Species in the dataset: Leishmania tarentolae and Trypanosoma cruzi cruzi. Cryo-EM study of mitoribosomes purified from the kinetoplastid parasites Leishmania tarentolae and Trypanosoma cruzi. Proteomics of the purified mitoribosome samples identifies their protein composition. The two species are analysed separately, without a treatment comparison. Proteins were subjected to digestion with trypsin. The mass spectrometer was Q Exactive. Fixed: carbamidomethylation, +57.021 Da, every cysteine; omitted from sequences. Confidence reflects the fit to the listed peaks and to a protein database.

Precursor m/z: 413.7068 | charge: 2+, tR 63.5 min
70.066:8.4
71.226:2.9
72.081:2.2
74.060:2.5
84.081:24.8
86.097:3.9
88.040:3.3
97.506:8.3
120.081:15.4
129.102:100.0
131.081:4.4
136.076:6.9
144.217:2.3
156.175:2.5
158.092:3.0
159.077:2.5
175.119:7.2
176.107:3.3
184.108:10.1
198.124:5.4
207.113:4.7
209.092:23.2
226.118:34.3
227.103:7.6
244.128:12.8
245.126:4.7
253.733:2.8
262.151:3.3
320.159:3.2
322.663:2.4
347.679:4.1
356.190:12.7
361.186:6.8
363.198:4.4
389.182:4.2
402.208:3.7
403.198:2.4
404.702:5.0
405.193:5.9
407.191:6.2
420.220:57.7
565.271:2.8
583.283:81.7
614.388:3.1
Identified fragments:
y5 583.28
y4 420.22
b2-H2O 226.12
Imm-K-NH3 84.08
b2 244.13
y6 2+ 356.19
b2-NH3 227.10
y1 175.12
Imm-Y 136.08
b3 407.19
prec-NH3 2+ 405.19
prec-H2O 2+ 404.70
y2-NH3 245.13
GT-CO internal 131.08
y3 363.20
b3-H2O 389.18
y6-NH3 2+ 347.68
y4-H2O 402.21
y2 262.15
a1 88.04
y1-NH3 158.09
Imm-T 74.06
GT internal 159.08
Peptide matches:
1) DKYGTSR: 0.99
Matched intensity: 58%; Observed mass: 825.399 Da; Peptide ends: one end was not made by the enzyme; Residues the ladder does not order: none